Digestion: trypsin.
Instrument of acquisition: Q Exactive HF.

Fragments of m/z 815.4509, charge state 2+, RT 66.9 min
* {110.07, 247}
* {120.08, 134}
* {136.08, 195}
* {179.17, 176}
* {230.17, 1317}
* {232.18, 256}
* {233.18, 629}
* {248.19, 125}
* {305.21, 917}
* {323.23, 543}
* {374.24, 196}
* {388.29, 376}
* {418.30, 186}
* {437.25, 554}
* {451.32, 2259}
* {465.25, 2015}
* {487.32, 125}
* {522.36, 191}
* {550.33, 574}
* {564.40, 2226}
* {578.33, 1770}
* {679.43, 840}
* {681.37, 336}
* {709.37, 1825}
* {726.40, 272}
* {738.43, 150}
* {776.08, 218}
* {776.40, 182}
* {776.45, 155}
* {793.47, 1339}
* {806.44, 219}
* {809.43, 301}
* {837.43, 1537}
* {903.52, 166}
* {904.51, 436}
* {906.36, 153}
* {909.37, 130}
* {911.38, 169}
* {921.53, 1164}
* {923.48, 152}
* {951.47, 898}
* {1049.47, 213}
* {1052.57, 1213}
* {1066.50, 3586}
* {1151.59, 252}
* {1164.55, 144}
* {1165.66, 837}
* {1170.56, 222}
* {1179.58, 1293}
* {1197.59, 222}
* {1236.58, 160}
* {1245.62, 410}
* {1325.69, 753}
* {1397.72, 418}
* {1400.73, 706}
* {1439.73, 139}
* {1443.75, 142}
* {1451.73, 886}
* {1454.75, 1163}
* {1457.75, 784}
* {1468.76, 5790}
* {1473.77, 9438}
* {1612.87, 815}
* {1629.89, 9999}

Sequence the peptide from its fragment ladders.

For the precursor at m/z 815.4509 in charge state 2+, the neutral mass is 1628.887 Da.

y series, read from the C-terminus, beginning at water plus a proton (19.018):
y1 451.32: +432.30 = K(+304.21)
y2 564.40: +113.08 = L/I
y3 679.43: +115.03 = D
y4 793.47: +114.04 = N
y5 921.53: +128.06 = Q
y6 1052.57: +131.04 = M
y7 1165.66: +113.09 = L/I
Last y -> MH+ (whole peptide): 464.23 = C(+57.02) with the terminal +304.21

b series, N-terminal residue first, counted from a proton (1.007):
b1 465.25: +464.24 = C(+57.02) with the terminal +304.21
b2 578.33: +113.08 = L/I
b3 709.37: +131.04 = M
b4 837.43: +128.06 = Q
b5 951.47: +114.04 = N
b6 1066.50: +115.03 = D
b7 1179.58: +113.08 = L/I
End of the b ladder to MH+ - H2O: 432.30 = K(+304.21)

Answer: the peptide is (tmtpro)-C(cam)LMQNDLK(tmtpro), with calculated mass 1628.888 Da. The mass differences alone cannot distinguish L from I.

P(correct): 0.99
Identified fragments:
305.21,whole tag
437.25,a1
451.32,y1
465.25,b1
550.33,a2
564.40,y2
578.33,b2
679.43,y3
681.37,a3
709.37,b3
776.45,y4-NH3
793.47,y4
806.44,parent-H2O++
809.43,a4
837.43,b4
903.52,y5-H2O
904.51,y5-NH3
921.53,y5
923.48,a5
951.47,b5
1049.47,b6-NH3
1052.57,y6
1066.50,b6
1151.59,a7
1165.66,y7
1179.58,b7
1629.89,parent